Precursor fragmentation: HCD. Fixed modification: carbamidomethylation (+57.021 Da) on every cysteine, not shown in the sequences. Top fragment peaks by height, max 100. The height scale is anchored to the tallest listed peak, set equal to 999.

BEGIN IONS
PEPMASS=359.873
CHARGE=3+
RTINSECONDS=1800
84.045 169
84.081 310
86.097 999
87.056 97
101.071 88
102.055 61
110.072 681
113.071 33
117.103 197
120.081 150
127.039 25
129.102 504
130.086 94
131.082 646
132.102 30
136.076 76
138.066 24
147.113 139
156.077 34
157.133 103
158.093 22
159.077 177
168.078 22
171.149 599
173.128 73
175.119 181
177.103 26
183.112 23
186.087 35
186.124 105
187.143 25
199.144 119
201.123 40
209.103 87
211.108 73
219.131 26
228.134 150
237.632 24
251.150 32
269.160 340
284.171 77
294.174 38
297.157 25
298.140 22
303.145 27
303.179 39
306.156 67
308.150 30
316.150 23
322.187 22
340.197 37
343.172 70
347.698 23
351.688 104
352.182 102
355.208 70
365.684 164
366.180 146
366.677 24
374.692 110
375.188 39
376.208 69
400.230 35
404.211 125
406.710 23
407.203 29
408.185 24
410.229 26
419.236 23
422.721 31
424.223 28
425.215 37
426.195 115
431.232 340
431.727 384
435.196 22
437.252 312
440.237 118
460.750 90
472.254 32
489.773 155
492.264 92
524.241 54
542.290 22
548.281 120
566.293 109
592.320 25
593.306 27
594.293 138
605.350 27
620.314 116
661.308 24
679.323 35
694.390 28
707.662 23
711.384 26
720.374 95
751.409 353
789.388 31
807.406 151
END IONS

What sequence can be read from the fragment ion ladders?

The precursor ion at m/z 359.873 carries charge 3+, so its neutral mass is 1076.597 Da.

From a start of water plus a proton (19.018), the y ions read from the C-terminal end:
y1 132.102: +113.084 = L/I
y2 269.160: +137.058 = H
y3 340.197: +71.037 = A
y4 437.252: +97.055 = P
y5 566.293: +129.041 = E
y6 694.390: +128.097 = K
y7 751.409: +57.019 = G
Gap from the last y ion to MH+: 326.20 = residues not identified by this step

What the steps support is {326.20}GKEPAHL; they leave the rest open. L is written for L/I.

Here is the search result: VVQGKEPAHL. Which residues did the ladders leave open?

326.20: VVQ, 326.195 by calculation
Peptide mass: 1076.598 Da (calculated).

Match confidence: firm
Assigned peaks:
132.102,y1+
269.160,y2+
340.197,y3+
437.252,y4+
219.131,y4++
566.293,y5+
694.390,y6+
347.698,y6++
751.409,y7+
376.208,y7++
440.237,y8++
489.773,y9++
199.144,b2+
251.150,y2-H2O+
322.187,y3-H2O+
548.281,y5-H2O+
431.232,y8-H2O++
431.727,y8-NH3++
171.149,a2+
158.093,int. QG-CO
186.087,int. QG
186.124,int. GK
209.103,int. AH
228.134,int. VQ
298.140,int. EPA
306.156,int. PAH
435.196,int. EPAH
84.045,imm. E-H2O
84.081,imm. K-NH3
86.097,imm. L/I
101.071,imm. Q
102.055,imm. E
110.072,imm. H